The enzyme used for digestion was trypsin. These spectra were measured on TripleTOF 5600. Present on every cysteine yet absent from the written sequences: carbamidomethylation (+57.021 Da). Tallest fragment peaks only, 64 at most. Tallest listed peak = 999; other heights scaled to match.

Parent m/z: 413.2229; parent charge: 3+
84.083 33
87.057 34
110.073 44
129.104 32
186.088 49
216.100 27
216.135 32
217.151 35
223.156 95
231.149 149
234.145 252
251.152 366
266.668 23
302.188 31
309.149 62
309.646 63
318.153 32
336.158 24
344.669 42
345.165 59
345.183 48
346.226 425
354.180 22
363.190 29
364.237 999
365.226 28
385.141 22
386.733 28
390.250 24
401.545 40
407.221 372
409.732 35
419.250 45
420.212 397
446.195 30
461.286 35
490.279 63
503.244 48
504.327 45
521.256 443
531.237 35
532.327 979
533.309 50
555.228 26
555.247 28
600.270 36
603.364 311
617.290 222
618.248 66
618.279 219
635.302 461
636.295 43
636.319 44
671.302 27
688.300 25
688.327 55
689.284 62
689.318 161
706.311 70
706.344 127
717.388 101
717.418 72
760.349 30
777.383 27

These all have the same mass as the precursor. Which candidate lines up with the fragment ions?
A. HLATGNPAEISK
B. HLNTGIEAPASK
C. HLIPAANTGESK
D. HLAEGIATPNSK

HLIPAANTGESK, labeled C.

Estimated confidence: 99%
Marked peaks: 234.145 is y2, 363.190 is y3, 420.212 is y4, 521.256 is y5, 635.302 is y6, 318.153 is y6²⁺, 706.344 is y7, 777.383 is y8, 251.152 is b2, 364.237 is b3, 461.286 is b4, 231.149 is b4²⁺, 532.327 is b5, 266.668 is b5²⁺, 603.364 is b6, 302.188 is b6²⁺, 717.418 is b7, 409.732 is b8²⁺, 129.104 is y1-H2O, 216.135 is y2-H2O, 345.183 is y3-H2O, 503.244 is y5-H2O, 617.290 is y6-H2O, 618.279 is y6-NH3, 309.149 is y6-H2O²⁺, 309.646 is y6-NH3²⁺, 688.327 is y7-H2O, 689.318 is y7-NH3, 344.669 is y7-H2O²⁺, 345.165 is y7-NH3²⁺, 760.349 is y8-NH3, 346.226 is b3-H2O, 223.156 is a2, 407.221 is precursor-H2O³⁺, 186.088 is int AN, 216.100 is int NT, 354.180 is int PAAN, 87.057 is N immonium, 110.073 is H immonium